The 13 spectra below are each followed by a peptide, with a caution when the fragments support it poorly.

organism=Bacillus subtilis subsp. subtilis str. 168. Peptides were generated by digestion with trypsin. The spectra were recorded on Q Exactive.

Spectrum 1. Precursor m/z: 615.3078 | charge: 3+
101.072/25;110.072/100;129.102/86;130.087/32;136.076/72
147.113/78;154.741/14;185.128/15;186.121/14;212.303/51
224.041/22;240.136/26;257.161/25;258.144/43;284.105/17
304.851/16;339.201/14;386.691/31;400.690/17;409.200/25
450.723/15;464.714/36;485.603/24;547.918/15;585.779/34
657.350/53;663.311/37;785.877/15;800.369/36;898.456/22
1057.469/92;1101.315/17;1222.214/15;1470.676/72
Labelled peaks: 101.072 = Q immonium, 110.072 = H immonium, 129.102 = y(1)-H2O+, 130.087 = y(1)-NH3+, 147.113 = y(1)+, 257.161 = y(2)-H2O+, 258.144 = y(2)-NH3+, 400.690 = b(6)++, 464.714 = b(7)++, 585.779 = b(9)++, 663.311 = b(5)+, 800.369 = b(6)+, 1057.469 = b(8)+, 1470.676 = b(11)+
Putative peptide: ERFTEHQEIWNVQK (confidence 0.65); or ERFTEHQELWNVQK (confidence 0.35)

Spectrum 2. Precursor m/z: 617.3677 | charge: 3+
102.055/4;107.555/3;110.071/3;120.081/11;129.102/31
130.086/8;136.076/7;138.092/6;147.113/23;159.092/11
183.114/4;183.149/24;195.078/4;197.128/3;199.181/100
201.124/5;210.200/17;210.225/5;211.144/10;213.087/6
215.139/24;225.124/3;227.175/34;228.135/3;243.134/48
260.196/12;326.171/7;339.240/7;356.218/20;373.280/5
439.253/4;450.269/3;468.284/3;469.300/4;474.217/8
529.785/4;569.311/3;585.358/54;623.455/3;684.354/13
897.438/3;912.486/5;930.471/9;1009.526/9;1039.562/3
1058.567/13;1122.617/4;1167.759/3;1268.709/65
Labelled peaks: 102.055 = E immonium, 129.102 = y(1)-H2O+, 130.086 = y(1)-NH3+, 147.113 = y(1)+, 183.149 = int(IP-CO), 199.181 = a(2)+, 211.144 = int(IP), 213.087 = int(DP), 215.139 = int(LE-CO), 225.124 = int(LE-H2O), 227.175 = b(2)+, 243.134 = int(LE), 260.196 = y(2)+, 326.171 = int(PDI), 339.240 = int(PIK), 356.218 = b(3)+, 373.280 = y(3)+, 439.253 = int(PDIL), 469.300 = b(4)+, 474.217 = int(KETD), 529.785 = y(9)++, 585.358 = y(5)+, 684.354 = int(PIKETD), 930.471 = y(8)+, 1058.567 = y(9)+, 1268.709 = y(11)+
Putative peptide: LLEIIPIKETDPDILK (confidence 0.99)
Bonds covered: 10 of 15

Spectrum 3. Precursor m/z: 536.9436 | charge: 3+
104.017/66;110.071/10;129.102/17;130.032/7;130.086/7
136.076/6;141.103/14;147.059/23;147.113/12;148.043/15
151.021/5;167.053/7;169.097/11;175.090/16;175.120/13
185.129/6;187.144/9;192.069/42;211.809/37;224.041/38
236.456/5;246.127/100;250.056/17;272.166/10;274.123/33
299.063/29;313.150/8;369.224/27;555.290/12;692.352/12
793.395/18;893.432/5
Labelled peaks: 110.071 = H immonium, 147.059 = a(1)+, 175.120 = y(1)+, 246.127 = a(2)+, 274.123 = b(2)+, 369.224 = y(3)+, 555.290 = y(5)+, 692.352 = y(6)+, 793.395 = y(7)+
Putative peptide: C[+71.0371]VITGATVTHGEPPR (confidence 0.90)

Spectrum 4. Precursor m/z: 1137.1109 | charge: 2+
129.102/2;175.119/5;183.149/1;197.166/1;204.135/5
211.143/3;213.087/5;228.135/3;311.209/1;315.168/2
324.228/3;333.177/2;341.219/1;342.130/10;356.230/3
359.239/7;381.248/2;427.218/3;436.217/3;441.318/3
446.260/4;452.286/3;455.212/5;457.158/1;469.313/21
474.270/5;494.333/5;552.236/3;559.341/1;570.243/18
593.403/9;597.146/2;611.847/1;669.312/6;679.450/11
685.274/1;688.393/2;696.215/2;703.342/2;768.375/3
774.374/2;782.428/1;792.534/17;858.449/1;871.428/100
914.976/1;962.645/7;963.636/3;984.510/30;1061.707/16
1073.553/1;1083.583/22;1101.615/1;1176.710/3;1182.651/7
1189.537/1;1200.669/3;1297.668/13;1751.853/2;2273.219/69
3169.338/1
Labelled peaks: 129.102 = y(1)-H2O+, 204.135 = y(2)+, 315.168 = y(3)-H2O+, 333.177 = y(3)+, 446.260 = y(4)+, 559.341 = y(5)+, 688.393 = y(6)+, 1073.553 = y(10)+, 1083.583 = b(10)-H2O+, 1101.615 = b(10)+, 1182.651 = b(11)-H2O+, 1200.669 = b(11)+, 2273.219 = p+
Putative peptide: RLYEGIGQAIVQAADEILEGK (confidence 0.90)
Bonds covered: 7 of 20

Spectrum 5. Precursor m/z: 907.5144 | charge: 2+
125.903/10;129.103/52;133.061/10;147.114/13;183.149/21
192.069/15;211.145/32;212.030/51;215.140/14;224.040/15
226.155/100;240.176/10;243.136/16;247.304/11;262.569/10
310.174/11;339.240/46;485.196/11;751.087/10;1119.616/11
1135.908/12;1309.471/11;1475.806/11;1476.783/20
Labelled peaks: 129.103 = y(1)-H2O+, 147.114 = y(1)+, 183.149 = a(2)+, 211.145 = b(2)+, 310.174 = y(2)+, 339.240 = b(3)+, 1119.616 = y(10)+, 1475.806 = y(14)+
Putative peptide: LPKPTGTPWAVGLSVYK (confidence 0.90)
Bonds covered: 5 of 16

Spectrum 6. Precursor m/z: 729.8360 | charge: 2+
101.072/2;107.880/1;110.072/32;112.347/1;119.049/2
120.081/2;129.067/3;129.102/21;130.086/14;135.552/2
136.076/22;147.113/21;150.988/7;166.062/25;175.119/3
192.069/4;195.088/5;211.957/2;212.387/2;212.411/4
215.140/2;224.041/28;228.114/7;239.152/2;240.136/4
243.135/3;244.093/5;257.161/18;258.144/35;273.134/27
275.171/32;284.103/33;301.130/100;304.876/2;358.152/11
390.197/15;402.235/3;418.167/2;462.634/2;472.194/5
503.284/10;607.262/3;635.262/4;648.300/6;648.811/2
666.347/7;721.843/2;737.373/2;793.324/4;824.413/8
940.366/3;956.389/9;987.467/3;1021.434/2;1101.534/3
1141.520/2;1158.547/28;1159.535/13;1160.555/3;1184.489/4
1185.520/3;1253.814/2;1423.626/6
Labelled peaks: 101.072 = Q immonium, 110.072 = H immonium, 129.102 = y(1)-H2O+, 130.086 = y(1)-NH3+, 136.076 = Y immonium, 147.113 = y(1)+, 195.088 = int(HG), 244.093 = int(DQ), 257.161 = y(2)-H2O+, 258.144 = y(2)-NH3+, 273.134 = a(2)+, 275.171 = y(2)+, 301.130 = b(2)+, 358.152 = b(3)+, 390.197 = y(3)+, 472.194 = b(4)+, 503.284 = y(4)+, 607.262 = a(5)+, 635.262 = b(5)+, 648.300 = y(11)++, 666.347 = y(5)+, 737.373 = y(6)+, 793.324 = b(7)+, 824.413 = y(7)+, 956.389 = b(8)+, 987.467 = y(8)+, 1101.534 = y(9)+, 1141.520 = y(10)-NH3+, 1158.547 = y(10)+, 1184.489 = b(10)+
Putative peptide: YHGNYSAYLDQK (confidence 0.99)
Bonds covered: 11 of 11

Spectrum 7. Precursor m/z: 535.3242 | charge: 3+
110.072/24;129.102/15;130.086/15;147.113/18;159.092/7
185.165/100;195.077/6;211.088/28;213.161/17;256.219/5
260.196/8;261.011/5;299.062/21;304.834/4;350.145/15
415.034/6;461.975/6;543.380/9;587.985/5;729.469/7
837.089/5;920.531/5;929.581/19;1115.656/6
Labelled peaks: 110.072 = H immonium, 129.102 = y(1)-H2O+, 130.086 = y(1)-NH3+, 147.113 = y(1)+, 159.092 = W immonium, 185.165 = a(2)+, 213.161 = b(2)+, 260.196 = y(2)+, 350.145 = int(PDH), 543.380 = y(5)+, 729.469 = y(6)+, 929.581 = y(8)+
Putative peptide: LVPDHISLWGLLLK (confidence 0.90)
Bonds covered: 6 of 13

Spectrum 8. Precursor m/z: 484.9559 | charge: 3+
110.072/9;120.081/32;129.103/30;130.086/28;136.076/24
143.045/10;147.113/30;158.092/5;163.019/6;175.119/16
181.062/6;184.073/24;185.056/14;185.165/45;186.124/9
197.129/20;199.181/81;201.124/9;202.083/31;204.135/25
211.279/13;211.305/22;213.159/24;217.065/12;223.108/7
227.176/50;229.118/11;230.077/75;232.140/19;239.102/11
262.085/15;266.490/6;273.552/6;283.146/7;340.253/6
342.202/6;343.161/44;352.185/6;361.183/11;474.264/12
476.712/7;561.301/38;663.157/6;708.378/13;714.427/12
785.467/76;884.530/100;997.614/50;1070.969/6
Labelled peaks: 129.103 = y(1)-H2O+, 130.086 = y(1)-NH3+, 147.113 = y(1)+, 185.165 = int(IV-CO), 186.124 = y(2)-H2O+, 199.181 = int(LI-CO), 201.124 = int(DL-CO), 202.083 = a(2)+, 204.135 = y(2)+, 213.159 = int(IV), 227.176 = int(LI), 229.118 = int(DL), 230.077 = b(2)+, 342.202 = int(DLI), 343.161 = b(3)+, 714.427 = y(7)+, 785.467 = y(8)+, 884.530 = y(9)+, 997.614 = y(10)+
Putative peptide: NDLIIVAARPSVGK (confidence 0.99)
Bonds covered: 8 of 13

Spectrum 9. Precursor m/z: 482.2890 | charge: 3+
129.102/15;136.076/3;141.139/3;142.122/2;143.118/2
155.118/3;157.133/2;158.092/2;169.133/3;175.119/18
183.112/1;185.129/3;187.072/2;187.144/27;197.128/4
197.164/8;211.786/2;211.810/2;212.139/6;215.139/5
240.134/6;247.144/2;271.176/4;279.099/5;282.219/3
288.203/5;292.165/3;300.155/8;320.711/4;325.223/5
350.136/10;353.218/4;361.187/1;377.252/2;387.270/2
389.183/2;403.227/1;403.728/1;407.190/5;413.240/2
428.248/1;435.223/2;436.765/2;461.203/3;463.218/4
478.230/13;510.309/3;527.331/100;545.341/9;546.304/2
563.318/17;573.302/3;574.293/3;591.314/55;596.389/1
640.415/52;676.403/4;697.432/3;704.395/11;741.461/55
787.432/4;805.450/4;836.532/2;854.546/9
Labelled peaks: 158.092 = y(1)-NH3+, 175.119 = y(1)+, 271.176 = y(2)-NH3+, 288.203 = y(2)+, 463.218 = int(FDIS), 563.318 = a(5)+, 573.302 = b(5)-H2O+, 574.293 = b(5)-NH3+, 591.314 = b(5)+, 676.403 = a(6)+, 704.395 = b(6)+, 741.461 = y(7)+, 836.532 = y(8)-H2O+, 854.546 = y(8)+
Putative peptide: KFDISLVSVAPLR (confidence 0.40); or KFDISVLSVAPLR (confidence 0.35)

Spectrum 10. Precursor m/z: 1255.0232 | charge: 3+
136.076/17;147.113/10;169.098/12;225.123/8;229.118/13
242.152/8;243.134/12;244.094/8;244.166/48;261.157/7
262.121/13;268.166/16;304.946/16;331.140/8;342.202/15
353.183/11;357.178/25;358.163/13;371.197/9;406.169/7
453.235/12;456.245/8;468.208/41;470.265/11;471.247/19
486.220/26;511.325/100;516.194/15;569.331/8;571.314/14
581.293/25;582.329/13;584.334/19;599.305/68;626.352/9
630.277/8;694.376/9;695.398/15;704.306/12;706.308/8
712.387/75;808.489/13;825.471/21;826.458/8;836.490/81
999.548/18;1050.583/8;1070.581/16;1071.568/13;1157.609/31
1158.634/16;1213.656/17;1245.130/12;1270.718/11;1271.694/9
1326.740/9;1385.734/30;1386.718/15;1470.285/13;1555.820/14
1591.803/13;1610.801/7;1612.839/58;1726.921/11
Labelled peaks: 136.076 = Y immonium, 147.113 = y(1)+, 225.123 = b(2)-H2O+, 229.118 = int(DL), 242.152 = int(LQ), 243.134 = b(2)+, 244.094 = int(QD), 244.166 = y(2)+, 268.166 = int(GPL), 342.202 = int(DLI), 353.183 = b(3)-H2O+, 357.178 = int(LQD), 371.197 = b(3)+, 468.208 = b(4)-H2O+, 486.220 = b(4)+, 511.325 = y(5)+, 581.293 = b(5)-H2O+, 582.329 = int(PSVGLQ), 599.305 = b(5)+, 626.352 = y(6)+, 694.376 = b(6)-H2O+, 712.387 = b(6)+, 825.471 = b(7)+, 836.490 = y(8)+, 999.548 = y(9)+, 1070.581 = y(10)+, 1157.609 = y(11)+, 1270.718 = y(12)+, 1385.734 = y(13)+
Putative peptide: ELQDLIIPSVGLQILQNYLGGIDLSAYPLDGPLPK (confidence 0.99)
Bonds covered: 16 of 34

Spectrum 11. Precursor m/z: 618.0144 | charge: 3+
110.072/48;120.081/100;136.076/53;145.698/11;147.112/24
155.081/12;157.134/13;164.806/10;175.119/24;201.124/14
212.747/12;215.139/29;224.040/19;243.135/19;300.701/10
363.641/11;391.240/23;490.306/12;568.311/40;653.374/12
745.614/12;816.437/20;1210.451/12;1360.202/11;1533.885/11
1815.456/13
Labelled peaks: 136.076 = Y immonium, 147.112 = y(1)+, 215.139 = a(2)+, 243.135 = b(2)+, 391.240 = y(3)+, 490.306 = y(4)+, 568.311 = int(PGVTNV), 653.374 = y(5)+, 816.437 = y(6)+
Putative peptide: LEPGVTNVLIYYVMLK (confidence 0.90)
Bonds covered: 6 of 15

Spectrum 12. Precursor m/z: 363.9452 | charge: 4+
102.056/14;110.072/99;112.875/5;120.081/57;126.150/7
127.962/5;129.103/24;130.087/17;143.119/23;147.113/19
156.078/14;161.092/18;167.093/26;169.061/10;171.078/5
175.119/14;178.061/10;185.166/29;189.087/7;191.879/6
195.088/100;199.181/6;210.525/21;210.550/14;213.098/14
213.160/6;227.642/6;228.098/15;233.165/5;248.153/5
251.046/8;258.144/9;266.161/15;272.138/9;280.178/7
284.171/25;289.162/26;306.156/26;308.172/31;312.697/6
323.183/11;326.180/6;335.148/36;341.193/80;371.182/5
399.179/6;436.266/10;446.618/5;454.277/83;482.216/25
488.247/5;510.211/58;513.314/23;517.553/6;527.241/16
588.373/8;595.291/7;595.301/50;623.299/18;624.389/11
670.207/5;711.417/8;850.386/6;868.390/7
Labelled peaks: 102.056 = a(1)+, 110.072 = H immonium, 120.081 = F immonium, 129.103 = y(1)-H2O+, 130.087 = y(1)-NH3+, 147.113 = y(1)+, 161.092 = int(TS-CO), 167.093 = int(GH-CO), 169.061 = b(2)-H2O+, 171.078 = int(TS-H2O), 189.087 = int(TS), 195.088 = int(GH), 227.642 = y(4)++, 258.144 = int(SGI), 266.161 = y(2)-H2O+, 284.171 = y(2)+, 308.172 = int(IGH), 312.697 = y(6)++, 323.183 = y(3)-H2O+, 341.193 = y(3)+, 399.179 = int(GGHF), 436.266 = y(4)-H2O+, 454.277 = y(4)+, 510.211 = b(5)-H2O+, 623.299 = b(6)-H2O+, 624.389 = y(6)+, 711.417 = y(7)+, 868.390 = b(9)-H2O+
Putative peptide: EGGHFITSGIIGHK (confidence 0.90)
Bonds covered: 6 of 13

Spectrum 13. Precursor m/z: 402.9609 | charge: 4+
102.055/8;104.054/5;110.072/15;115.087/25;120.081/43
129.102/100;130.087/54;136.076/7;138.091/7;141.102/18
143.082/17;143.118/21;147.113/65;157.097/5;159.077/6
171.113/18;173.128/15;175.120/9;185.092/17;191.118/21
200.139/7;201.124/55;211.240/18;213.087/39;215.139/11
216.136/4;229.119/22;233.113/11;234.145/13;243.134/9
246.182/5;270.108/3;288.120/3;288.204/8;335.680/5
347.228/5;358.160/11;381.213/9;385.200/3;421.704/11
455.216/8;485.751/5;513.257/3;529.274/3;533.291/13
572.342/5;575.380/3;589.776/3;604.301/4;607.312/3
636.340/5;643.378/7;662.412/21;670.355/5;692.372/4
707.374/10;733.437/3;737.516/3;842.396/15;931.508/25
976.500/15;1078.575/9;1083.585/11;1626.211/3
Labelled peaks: 102.055 = E immonium, 110.072 = H immonium, 129.102 = y(1)-H2O+, 130.087 = y(1)-NH3+, 141.102 = a(2)+, 147.113 = y(1)+, 246.182 = y(2)+, 270.108 = int(GET-H2O), 288.120 = int(GET), 335.680 = y(6)++, 347.228 = y(3)+, 358.160 = int(DLE), 385.200 = y(14)++++, 421.704 = y(8)++, 455.216 = b(13)+++, 485.751 = y(9)++, 513.257 = y(14)+++, 533.291 = y(5)+, 670.355 = y(6)+, 842.396 = y(8)+, 1083.585 = y(10)+
Putative peptide: APDLELKGDHGETVK (confidence 0.99)
Bonds covered: 9 of 14